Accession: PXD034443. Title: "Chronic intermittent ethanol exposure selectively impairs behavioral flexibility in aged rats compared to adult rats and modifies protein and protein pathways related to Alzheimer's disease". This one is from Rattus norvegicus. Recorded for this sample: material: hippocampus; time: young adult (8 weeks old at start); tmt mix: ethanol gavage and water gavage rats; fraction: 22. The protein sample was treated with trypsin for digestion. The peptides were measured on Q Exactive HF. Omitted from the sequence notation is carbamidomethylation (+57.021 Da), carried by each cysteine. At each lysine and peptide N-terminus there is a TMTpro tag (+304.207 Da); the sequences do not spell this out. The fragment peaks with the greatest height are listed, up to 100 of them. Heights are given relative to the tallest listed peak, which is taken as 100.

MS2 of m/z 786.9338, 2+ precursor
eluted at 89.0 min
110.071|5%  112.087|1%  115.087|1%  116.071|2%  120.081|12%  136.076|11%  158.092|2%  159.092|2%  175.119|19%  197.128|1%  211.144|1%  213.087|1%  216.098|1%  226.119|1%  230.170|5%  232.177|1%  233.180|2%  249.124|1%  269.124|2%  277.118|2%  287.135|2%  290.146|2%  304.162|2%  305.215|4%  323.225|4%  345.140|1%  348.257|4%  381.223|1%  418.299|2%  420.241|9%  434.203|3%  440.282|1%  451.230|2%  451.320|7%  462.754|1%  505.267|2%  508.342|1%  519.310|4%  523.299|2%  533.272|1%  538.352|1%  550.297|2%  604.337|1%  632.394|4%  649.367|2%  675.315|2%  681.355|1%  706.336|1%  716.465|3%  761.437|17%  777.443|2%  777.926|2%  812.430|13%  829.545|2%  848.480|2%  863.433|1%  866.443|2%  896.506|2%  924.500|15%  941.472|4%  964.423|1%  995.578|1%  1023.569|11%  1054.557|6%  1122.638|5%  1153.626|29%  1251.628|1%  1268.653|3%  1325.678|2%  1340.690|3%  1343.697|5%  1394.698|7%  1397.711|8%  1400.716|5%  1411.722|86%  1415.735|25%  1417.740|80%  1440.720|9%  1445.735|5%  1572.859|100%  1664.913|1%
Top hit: DVLEYVVFER 99%
PTMs: only the fixed ones | Molecular formula: C67[13C]7H114N14[15N]2O21 | Mass error: +0.7 ppm | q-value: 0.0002 | Organism: Rattus norvegicus | Order taken from the database: none
Fragment assignments: 1572.859 parent, 1153.626 y9, 175.119 y1, 761.437 b4, 924.500 b5, 812.430 y6, 120.081 immonium F, 136.076 immonium Y, 1023.569 b6, 420.241 b1, 1054.557 y8, 1122.638 b7, 519.310 b2, 632.394 b3, 941.472 y7, 305.215 tag ion, 434.203 y3-NH3, 550.297 y4, 649.367 y5, 451.230 y3, 287.135 y2-NH3, 158.092 y1-NH3, 505.267 int VLEY, 896.506 a5, 304.162 y2, 777.926 parent-H2O++, 112.087 immonium R-NH3, 533.272 y4-NH3, 995.578 a6